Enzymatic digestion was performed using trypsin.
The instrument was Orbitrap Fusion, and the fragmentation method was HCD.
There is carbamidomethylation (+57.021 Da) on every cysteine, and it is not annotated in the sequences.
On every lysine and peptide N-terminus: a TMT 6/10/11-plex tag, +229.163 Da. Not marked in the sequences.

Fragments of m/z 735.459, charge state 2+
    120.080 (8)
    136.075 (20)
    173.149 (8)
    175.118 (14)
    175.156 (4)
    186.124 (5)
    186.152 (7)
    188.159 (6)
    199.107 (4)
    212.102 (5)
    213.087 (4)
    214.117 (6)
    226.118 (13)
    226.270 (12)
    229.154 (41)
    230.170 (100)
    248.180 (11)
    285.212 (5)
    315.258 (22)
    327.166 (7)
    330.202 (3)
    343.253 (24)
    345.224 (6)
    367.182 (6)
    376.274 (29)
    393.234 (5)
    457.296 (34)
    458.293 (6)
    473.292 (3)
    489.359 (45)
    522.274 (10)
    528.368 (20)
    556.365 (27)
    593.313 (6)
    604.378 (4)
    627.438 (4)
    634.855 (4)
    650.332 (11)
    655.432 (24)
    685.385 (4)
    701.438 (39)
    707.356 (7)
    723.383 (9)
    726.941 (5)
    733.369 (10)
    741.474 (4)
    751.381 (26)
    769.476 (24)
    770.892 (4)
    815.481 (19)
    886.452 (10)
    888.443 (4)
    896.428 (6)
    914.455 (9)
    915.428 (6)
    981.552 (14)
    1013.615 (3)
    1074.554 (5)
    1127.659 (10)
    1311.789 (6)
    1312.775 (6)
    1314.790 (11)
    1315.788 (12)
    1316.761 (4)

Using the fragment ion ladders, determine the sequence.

The precursor at m/z 735.459, charge 2+, has a neutral mass of 1468.903 Da.

y series (read from the C-terminus; start 19.018, water plus a proton):
y1 376.274: +357.256 = K(+229.16)
y2 489.359: +113.085 = L/I
y4 701.438: +212.079 = a gap (could be D + P, in either order)
y5 815.481: +114.043 = N
y7 1013.615: +198.134 = a mass that would fit V + V
y8 1127.659: +114.044 = N
Taking the last y ion from MH+ leaves 342.25 = L/I with the terminal +229.16

With a proton (1.007) as the starting point, the b ladder from the N-terminus reads:
b1 343.253: +342.246 = L/I with the terminal +229.16
b2 457.296: +114.043 = N
b3 556.365: +99.069 = V
b4 655.432: +99.067 = V
b5 769.476: +114.044 = N
b7 981.552: +212.076 = a gap (could be D + P, in either order)
From the final b ion to the full peptide (MH+, water subtracted): 470.35 = a gap (could be K(+229.16) + L/I, in either order)

So far the sequence reads LNVVN{212.076}LK, with masses in place of the unread parts. L stands for leucine or isoleucine, which have the same mass.

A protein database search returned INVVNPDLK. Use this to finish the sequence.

PD accounts for the 212.076 gap (calc. 212.080).
The peptide's calculated mass is 1468.902 Da.

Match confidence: almost certain
Fragment annotation: 230.170 [intact tag], 489.359 [y(2)], 701.438 [y(4)], 457.296 [b(2)], 376.274 [y(1)], 556.365 [b(3)], 343.253 [b(1)], 655.432 [b(4)], 769.476 [b(5)], 315.258 [a(1)], 528.368 [a(3)], 815.481 [y(5)], 981.552 [b(7)], 1127.659 [y(8)], 214.117 [int. NV], 212.102 [int. NP], 726.941 [p-17^2+], 186.124 [int. NV-28], 213.087 [int. PD], 627.438 [a(4)], 1013.615 [y(7)]